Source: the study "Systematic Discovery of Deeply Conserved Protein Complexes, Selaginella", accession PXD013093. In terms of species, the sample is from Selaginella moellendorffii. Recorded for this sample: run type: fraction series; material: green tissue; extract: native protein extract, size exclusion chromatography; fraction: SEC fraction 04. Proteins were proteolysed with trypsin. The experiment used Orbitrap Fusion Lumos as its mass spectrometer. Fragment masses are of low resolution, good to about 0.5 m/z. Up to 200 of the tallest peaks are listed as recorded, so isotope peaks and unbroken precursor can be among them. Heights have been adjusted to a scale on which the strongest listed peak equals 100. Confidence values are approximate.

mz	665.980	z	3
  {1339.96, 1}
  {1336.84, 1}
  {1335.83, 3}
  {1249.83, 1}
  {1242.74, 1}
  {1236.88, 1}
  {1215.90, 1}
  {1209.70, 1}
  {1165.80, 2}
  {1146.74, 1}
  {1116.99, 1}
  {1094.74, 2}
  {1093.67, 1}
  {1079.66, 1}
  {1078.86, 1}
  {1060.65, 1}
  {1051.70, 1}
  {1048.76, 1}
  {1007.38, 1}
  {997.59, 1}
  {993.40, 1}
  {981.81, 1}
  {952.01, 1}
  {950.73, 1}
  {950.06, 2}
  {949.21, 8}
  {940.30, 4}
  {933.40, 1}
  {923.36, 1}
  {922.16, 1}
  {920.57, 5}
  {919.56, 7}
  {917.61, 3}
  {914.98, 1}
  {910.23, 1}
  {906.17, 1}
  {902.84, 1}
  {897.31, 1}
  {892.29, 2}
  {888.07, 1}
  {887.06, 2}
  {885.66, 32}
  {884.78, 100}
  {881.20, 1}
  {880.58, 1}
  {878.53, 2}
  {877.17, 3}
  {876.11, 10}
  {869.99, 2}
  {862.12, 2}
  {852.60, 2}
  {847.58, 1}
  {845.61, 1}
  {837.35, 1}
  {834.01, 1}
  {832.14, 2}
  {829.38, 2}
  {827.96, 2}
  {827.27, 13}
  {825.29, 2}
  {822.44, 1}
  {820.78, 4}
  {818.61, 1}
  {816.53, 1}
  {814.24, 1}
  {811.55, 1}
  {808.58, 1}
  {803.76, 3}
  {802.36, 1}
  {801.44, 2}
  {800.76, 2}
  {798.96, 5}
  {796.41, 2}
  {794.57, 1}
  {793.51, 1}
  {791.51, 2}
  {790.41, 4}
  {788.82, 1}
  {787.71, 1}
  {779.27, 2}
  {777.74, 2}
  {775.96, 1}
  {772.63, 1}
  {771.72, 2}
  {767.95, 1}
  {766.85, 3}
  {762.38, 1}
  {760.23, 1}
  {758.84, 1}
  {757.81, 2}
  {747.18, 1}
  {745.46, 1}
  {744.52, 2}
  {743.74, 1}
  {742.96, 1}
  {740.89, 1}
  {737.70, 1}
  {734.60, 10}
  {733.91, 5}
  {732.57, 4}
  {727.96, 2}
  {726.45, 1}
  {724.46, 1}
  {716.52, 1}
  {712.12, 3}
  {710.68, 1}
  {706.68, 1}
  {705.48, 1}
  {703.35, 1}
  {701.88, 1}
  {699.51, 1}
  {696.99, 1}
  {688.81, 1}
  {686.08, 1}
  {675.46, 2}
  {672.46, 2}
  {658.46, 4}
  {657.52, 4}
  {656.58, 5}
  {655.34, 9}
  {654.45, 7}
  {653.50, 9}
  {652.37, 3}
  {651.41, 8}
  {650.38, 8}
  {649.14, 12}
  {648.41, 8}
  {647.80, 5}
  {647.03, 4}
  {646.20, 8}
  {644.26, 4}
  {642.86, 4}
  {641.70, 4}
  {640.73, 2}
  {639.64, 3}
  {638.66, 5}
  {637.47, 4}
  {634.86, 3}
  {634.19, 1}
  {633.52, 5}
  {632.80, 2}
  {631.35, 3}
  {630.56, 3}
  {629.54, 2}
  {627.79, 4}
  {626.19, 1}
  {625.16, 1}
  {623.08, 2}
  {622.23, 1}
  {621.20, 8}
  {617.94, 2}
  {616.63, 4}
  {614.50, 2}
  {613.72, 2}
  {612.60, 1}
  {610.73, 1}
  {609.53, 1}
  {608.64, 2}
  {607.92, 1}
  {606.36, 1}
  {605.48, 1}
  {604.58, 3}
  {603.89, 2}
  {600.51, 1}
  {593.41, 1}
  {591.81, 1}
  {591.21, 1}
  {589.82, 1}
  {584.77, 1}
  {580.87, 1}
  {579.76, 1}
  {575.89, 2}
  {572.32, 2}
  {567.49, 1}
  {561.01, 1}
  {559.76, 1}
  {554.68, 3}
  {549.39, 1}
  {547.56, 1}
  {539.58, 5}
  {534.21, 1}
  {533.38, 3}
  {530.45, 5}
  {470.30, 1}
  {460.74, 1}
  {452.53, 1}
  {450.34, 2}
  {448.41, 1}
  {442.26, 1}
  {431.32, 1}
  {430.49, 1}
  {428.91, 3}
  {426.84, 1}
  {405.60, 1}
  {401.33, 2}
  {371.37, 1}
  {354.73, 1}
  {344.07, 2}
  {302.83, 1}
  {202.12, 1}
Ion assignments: 533.38 is y5, 534.21 is y5 13C, 539.58 is b10^2, 732.57 is b14^2, 790.41 is y8, 791.51 is y8 13C, 827.27 is y16^2, 884.78 is y17^2, 919.56 is y9, 920.57 is y9 13C, 949.21 is y18^2
Suggested sequence: VEDGEKPPPQEDAASNGQK, 0.99
Mods: none | Calculated mass: 1994.9181 Da | Bond coverage: 6 of 18 | Observed mass: 1994.918 Da